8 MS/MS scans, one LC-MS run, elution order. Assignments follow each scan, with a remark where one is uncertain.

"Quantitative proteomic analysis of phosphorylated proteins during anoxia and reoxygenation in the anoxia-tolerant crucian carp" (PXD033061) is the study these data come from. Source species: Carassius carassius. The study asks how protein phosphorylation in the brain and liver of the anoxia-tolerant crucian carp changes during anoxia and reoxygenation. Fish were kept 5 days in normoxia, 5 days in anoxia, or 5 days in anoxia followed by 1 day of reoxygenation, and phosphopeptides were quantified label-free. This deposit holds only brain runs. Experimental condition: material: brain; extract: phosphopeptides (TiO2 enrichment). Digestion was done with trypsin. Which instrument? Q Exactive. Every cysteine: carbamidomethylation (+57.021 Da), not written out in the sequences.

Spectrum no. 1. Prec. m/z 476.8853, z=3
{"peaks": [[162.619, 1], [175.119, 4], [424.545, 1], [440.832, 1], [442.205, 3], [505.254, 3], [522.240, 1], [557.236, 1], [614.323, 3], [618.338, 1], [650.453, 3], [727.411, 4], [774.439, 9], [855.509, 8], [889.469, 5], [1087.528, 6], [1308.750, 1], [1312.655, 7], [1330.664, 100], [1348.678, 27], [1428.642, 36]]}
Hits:
#1 S(+79.97)RSEDRLCGLR [low]
#2 SRS(+79.97)EDRLCGLR [low]
Positional isomers that this scan does not fully resolve.
Interpreted peaks for the leading candidate:
  1428.642 precursor+
  774.439 y6+
  1087.528 y9-H2O+
  889.469 y7+
  175.119 y1+
  442.205 b4-H3PO4+
  505.254 y4+
  618.338 y5+
  522.240 b9-H3PO4++
  557.236 b5-H3PO4+

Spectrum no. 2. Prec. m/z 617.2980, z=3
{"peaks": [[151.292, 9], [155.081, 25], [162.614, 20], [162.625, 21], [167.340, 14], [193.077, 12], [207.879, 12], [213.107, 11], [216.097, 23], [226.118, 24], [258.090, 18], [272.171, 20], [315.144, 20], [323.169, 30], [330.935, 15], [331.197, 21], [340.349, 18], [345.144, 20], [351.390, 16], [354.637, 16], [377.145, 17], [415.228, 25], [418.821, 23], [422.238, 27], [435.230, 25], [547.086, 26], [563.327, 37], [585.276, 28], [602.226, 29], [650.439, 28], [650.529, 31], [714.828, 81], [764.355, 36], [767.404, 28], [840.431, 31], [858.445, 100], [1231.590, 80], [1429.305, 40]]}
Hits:
#1 PGPAVSATNVGASSRS(+79.97)PSK [low]
#2 PGPAVSATNVGASS(+79.97)RSPSK [very low]
#3 PGPAVSATNVGAS(+79.97)SRSPSK [very low]
Positional isomers that this scan does not fully resolve.
Protein: Protein transport protein Sec61 subunit beta (LOC113059847, A0A6P6LI42)
Protein positions: 2-20
Interpreted peaks for the leading candidate:
  858.445 y9-H3PO4+
  714.828 y14++
  764.355 y15++
  323.169 b4+
  585.276 y11++
  422.238 b5+
  155.081 b2+
  226.118 int. GPA
  216.097 int. GAS
  331.197 y3+

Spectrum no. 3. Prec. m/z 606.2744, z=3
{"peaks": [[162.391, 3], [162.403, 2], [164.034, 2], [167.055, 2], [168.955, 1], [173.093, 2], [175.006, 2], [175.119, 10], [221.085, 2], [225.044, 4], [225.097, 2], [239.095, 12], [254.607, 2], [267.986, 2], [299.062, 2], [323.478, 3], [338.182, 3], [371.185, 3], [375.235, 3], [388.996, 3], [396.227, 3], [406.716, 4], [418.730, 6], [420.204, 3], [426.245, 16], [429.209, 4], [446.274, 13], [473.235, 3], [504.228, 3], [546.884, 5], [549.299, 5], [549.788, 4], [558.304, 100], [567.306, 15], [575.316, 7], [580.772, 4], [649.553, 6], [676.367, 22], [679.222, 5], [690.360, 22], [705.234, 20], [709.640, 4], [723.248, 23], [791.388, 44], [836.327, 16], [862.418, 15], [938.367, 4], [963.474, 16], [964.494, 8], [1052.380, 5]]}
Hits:
#1 RGS(+79.97)GDTSITADTEASIR [low]
#2 RGSGDT(+79.97)SITADTEASIR [very low]
#3 RGSGDTS(+79.97)ITADTEASIR [very low]
Positional isomers that this scan does not fully resolve.
Protein: Intracellular protein transport protein USO1-like isoform X1 (LOC113098498, A0A6P6PG11)
Protein positions: 303-319
Interpreted peaks for the leading candidate:
  791.388 y7+
  723.248 b7-H2O+
  676.367 y6+
  836.327 b8-H2O+
  963.474 y9+
  862.418 y8+
  446.274 y4+
  175.119 y1+
  575.316 y5+
  938.367 b9-NH3+
  429.209 b9-H3PO4++
  375.235 y3+
  473.235 y9-H2O++

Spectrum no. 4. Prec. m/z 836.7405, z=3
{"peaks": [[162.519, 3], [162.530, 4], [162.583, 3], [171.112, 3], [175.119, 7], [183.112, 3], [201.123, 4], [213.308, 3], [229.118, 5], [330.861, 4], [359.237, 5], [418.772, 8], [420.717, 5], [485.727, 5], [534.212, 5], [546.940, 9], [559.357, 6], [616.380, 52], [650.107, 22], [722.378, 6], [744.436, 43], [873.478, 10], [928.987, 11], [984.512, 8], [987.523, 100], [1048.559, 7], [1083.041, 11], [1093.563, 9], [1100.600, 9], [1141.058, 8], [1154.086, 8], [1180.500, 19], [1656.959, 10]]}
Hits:
#1 LDPTQS(+79.97)SSRENLLNEQGSIALR [very low]
#2 LDPTQSSS(+79.97)RENLLNEQGSIALR [very low]
#3 LDPTQSS(+79.97)SRENLLNEQGSIALR [very low]
#4 LDPT(+79.97)QSSSRENLLNEQGSIALR [very low]
Positional isomers that this scan does not fully resolve.
Interpreted peaks for the leading candidate:
  987.523 y9+
  616.380 y6+
  744.436 y7+
  873.478 y8+
  1100.600 y10+
  175.119 y1+
  559.357 y5+
  229.118 b2+
  359.237 y3+
  201.123 a2+

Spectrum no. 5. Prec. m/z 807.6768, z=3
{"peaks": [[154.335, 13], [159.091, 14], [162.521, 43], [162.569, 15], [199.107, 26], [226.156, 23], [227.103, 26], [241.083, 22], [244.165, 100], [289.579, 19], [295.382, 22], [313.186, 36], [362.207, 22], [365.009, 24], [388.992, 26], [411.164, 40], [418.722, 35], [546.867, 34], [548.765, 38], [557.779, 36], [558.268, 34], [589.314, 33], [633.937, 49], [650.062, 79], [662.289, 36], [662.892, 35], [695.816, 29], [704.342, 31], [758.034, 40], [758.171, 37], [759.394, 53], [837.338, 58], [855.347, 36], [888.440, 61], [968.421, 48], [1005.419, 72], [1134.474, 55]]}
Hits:
#1 DRFGLDGDEESTMLEESVS(+79.97)PK [fairly high]
Share of listed intensity explained: 38%
Interpreted peaks:
  244.165 y2+
  1005.419 b9+
  837.338 y7-H2O+
  1134.474 b10+
  968.421 y8+
  411.164 y3+
  855.347 y7+
  313.186 y3-H3PO4+
  589.314 b5+
  704.342 b6+
  226.156 y2-H2O+

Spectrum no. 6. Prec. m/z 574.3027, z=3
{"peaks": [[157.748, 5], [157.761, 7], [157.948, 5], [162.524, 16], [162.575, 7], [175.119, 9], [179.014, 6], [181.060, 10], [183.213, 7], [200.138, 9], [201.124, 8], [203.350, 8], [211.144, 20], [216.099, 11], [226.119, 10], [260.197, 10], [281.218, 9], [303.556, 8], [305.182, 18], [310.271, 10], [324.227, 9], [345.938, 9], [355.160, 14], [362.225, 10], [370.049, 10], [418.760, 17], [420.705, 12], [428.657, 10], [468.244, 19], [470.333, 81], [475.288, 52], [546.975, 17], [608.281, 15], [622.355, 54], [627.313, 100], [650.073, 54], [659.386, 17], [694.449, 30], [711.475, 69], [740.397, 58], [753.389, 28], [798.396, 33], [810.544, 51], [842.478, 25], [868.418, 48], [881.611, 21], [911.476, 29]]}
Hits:
#1 SGKPQELLDMFGISAK [fairly high]
Share of listed intensity explained: 38%
Protein: Transketolase (LOC113094719, A0A6P6P4Q0)
Protein positions: 598-613
Interpreted peaks:
  627.313 b6+
  740.397 b7+
  622.355 y6+
  475.288 y5+
  868.418 y8+
  753.389 y7+
  468.244 int. PQEL
  305.182 y3+
  355.160 int. PQE
  200.138 y2-H2O+
  201.124 y2-NH3+
Probable second peptide in the scan: SQDKPIELVQLPLLK (3+, m/z 574.35): b2+ 216.099, y2+ 260.197, y4+ 470.333, y6+ 711.475, b7+ 798.396, y7+ 810.544

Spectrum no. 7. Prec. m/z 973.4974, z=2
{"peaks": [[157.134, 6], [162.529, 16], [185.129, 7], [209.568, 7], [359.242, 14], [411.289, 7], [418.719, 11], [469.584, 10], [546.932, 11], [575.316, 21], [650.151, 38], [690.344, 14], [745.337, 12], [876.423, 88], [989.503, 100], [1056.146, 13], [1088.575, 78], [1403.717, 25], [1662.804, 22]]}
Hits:
#1 IAVGSDSDLVIWDTDAIR [high]
Share of listed intensity explained: 78%
Protein: Dihydropyrimidinase-related protein 3 (LOC113063822, A0A6P6LZU9)
Protein positions: 401-418
Interpreted peaks:
  989.503 y8+
  876.423 y7+
  1088.575 y9+
  1403.717 y12+
  1662.804 y15+
  575.316 y5+
  359.242 y3+
  690.344 y6+
  745.337 b8+
  185.129 b2+
  157.134 a2+

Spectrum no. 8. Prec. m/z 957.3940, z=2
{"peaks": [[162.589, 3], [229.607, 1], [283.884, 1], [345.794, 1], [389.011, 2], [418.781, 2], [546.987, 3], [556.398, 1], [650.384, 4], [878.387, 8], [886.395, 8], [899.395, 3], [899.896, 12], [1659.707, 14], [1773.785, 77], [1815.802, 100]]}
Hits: no confident match